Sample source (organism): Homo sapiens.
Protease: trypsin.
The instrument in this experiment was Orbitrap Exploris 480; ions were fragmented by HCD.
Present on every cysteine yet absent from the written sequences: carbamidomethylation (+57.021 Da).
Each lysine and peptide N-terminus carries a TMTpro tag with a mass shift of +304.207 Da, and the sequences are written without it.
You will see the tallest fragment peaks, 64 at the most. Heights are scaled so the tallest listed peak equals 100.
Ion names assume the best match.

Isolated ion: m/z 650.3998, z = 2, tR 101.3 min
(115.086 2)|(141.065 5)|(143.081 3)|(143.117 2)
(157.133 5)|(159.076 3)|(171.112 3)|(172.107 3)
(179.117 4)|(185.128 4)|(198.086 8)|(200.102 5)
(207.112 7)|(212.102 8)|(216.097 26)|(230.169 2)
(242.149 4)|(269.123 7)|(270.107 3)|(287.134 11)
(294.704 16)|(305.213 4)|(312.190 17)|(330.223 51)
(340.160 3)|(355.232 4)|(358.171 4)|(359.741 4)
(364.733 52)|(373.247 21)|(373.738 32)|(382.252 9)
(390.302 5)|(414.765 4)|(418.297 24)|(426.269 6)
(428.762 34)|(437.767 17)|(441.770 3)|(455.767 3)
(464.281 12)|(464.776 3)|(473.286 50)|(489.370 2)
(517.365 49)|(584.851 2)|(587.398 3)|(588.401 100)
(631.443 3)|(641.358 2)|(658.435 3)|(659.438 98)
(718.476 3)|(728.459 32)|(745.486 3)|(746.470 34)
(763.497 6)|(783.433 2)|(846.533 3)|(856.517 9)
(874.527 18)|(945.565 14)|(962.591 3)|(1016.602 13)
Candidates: unknown